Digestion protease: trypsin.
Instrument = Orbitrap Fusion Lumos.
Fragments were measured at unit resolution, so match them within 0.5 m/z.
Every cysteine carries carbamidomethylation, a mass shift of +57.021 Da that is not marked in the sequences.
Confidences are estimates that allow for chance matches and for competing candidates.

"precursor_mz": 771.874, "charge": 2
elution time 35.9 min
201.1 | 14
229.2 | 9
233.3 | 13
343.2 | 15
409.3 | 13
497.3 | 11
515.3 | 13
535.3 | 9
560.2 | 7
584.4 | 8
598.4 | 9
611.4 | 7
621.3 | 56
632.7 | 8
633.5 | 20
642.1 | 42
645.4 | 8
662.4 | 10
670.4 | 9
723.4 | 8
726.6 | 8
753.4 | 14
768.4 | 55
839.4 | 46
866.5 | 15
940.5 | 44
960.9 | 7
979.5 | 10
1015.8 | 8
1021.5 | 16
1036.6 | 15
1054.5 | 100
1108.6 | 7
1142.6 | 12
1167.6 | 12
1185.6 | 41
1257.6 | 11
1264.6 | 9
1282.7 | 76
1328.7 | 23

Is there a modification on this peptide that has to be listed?
No reportable modification.

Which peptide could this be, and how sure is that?
FLPMNTAFPDYAR
How sure: 0.99

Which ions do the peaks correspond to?
y(3) 409.3; y(5) 621.3; y(6) 768.4; y(7) 839.4; y(8) 940.5; y(9) 1054.5; y(10) 1185.6; y(11) 1282.7; y(11)++ 642.1; y(2)-NH3 229.2; y(9)-H2O 1036.6; y(10)-H2O 1167.6; y(10)-H2O++ 584.4; y(11)-H2O 1264.6; a(2) 233.3

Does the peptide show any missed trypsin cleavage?
Missed sites: 0.

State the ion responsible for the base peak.
The signal at m/z 1054.5 is annotated y(9): the last 9 residues (NTAFPDYAR), charge 1+.

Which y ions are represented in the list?
y3, y5, y6, y7, y8, y9, y10 and y11.